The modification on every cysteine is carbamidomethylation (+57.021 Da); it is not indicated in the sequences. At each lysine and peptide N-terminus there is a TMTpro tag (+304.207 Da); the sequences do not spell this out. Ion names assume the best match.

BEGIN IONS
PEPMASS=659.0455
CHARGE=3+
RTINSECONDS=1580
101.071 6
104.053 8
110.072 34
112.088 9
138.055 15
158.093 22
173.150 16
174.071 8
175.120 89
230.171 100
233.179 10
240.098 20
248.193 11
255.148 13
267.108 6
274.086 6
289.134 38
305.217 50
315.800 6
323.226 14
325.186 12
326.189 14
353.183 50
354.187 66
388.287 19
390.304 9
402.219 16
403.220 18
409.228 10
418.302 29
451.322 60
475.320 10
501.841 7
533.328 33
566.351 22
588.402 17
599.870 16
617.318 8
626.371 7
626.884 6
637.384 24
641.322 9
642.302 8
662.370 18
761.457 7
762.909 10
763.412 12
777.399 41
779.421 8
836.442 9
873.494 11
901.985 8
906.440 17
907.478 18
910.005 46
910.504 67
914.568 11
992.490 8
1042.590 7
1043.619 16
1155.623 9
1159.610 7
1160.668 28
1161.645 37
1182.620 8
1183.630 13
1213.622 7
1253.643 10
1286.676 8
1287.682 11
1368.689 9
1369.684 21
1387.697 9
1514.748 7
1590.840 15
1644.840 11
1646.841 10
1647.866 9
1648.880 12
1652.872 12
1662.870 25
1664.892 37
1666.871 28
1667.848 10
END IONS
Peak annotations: y1 +K 451.322; y2 +D 566.351; y3 +A 637.384; y5²⁺ +EK 599.870; y8²⁺ +DED 779.421; b1 +L 418.302; b2 +D 533.328; b3 +E 662.370; b4 +D 777.399; b5 +E 906.440; b8²⁺ +KAD 762.909; a1 390.304; tag ion 305.217; b8²⁺ iso1 763.412
Sequence: LDEDEKADK
How sure: confident, 99%
Calculated monoisotopic mass: 1974.1091 Da; Matched intensity: 22%; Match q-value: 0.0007; Protein: Proline-rich coiled-coil 2B (Prrc2b, F8WHT3); Residues: 1034-1042; Observed mass: 1974.115 Da; Order not fixed by the main ion series: none

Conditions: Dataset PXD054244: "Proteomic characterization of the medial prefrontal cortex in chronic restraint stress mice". Sample origin: Mus musculus. The sample: material: medial prefrontal cortex. The proteins had been digested by trypsin. Which instrument? Orbitrap Fusion Lumos.